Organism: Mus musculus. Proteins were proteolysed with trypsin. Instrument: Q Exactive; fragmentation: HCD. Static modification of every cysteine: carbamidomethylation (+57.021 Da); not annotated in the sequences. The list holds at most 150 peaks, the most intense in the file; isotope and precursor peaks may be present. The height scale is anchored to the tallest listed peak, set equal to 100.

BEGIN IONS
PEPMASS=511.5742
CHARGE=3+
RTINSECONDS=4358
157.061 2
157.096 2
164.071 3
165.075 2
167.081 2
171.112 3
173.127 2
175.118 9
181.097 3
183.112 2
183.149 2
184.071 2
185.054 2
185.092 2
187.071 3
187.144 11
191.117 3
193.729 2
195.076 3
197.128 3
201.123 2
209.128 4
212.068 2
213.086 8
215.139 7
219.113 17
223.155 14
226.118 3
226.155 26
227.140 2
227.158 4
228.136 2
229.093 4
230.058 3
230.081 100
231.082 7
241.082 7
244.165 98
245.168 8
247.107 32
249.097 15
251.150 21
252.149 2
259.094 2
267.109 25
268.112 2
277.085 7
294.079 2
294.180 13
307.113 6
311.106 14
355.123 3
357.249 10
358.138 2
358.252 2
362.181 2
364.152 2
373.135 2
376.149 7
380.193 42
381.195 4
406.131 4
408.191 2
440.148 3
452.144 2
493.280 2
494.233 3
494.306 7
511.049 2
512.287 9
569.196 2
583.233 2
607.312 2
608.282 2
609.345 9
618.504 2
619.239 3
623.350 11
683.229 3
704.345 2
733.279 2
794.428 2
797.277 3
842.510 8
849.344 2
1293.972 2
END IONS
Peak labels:
- y2 +PK, 244.165
- y3 +I, 357.249
- y4 +H, 494.306
- y5 +E, 623.350
- b2 +YM(ox), 311.106
- b3 +E, 440.148
- b4 +E, 569.196
- b5 +N, 683.229
- b6 +N, 797.277
- y2-H2O, 226.155
- y2-NH3, 227.140
- b2-CH4SO, 247.107
- b3-CH4SO, 376.149
- b5-CH4SO, 619.239
- b6-CH4SO, 733.279
- int EEN-H2O, 355.123
- int ENN, 358.138
- int LEH-H2O, 362.181
- int EEN, 373.135
- int LEH, 380.193
- int LEHI, 493.280
- int NLEH, 494.233
- y2-H2O iso1, 227.158
- y2 iso1, 245.168
- y3 iso1, 358.252
- int LEH iso1, 381.195
Match: YM(ox)EENNLEHIPK
Assignment confidence: 0.99
Modified residues: oxidation on M2; Elemental formula: C66H101N17O23S; Theoretical neutral mass: 1531.6977 Da; Backbone bonds with an ion: 9 of 11; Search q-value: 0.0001; From protein: Oxysterol-binding protein-related protein 6 (Osbpl6, Q8BXR9); Position in protein: 910-921; Observed mass: 1531.701 Da